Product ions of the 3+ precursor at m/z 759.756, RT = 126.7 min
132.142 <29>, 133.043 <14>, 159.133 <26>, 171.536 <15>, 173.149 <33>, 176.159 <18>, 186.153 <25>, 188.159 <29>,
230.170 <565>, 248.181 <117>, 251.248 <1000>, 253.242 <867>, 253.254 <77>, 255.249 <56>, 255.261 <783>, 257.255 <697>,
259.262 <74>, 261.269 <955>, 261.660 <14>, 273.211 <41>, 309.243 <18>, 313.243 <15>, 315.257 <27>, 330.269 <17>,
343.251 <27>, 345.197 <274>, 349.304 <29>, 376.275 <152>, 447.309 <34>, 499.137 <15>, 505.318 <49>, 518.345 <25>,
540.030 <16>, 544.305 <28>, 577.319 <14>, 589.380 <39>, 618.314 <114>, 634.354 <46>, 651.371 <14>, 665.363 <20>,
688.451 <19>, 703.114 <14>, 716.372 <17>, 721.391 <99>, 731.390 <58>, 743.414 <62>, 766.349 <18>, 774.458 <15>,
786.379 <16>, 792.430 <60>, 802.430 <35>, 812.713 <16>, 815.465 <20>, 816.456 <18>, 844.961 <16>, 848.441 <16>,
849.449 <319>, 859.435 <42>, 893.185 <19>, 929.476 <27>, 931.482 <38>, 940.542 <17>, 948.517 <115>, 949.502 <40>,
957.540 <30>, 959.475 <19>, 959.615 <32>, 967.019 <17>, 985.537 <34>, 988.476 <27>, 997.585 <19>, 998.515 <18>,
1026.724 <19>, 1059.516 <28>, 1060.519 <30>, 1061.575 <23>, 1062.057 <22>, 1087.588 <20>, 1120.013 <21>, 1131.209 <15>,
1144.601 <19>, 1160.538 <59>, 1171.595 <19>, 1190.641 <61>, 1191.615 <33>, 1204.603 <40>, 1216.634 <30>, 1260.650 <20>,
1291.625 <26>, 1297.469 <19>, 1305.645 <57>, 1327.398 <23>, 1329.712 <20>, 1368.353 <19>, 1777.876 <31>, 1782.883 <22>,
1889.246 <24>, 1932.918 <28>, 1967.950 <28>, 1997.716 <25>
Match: [TMT6plex]-N[Deamidated]GNK[TMT6plex]VDEIVGASEEK[TMT6plex]
Certainty: 0.99
PTMs: a TMT 6/10/11-plex tag on the N-terminus, deamidation on N1, a TMT 6/10/11-plex tag on K4 and a TMT 6/10/11-plex tag on K15; Cleavages seen: 10 of 14; Neutral mass: 2276.246 Da; Residues whose order the peaks leave open: G2-D6
Interpreted peaks: 230.170 is cleaved tag, 345.197 is b1, 376.275 is y1, 505.318 is y2, 544.305 is b6++, 634.354 is y3, 665.363 is b8++, 721.391 is y4, 743.414 is b10++, 792.430 is y5, 849.449 is y6, 931.482 is y7-NH3, 948.517 is y7, 967.019 is y14++, 1190.641 is y9, 1216.634 is b7

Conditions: The biological material was derived from Mytilus galloprovincialis. Experimental condition: run type: fraction series; material: gills; mixed conditions: control, solvent control (acetone) and TDCPP 10 µg/L at 7 and 28 days; extract: high pH reversed-phase peptide fraction; fraction: fraction 4. Proteins were proteolysed with trypsin. Measurements were performed with LTQ Orbitrap Elite as the instrument.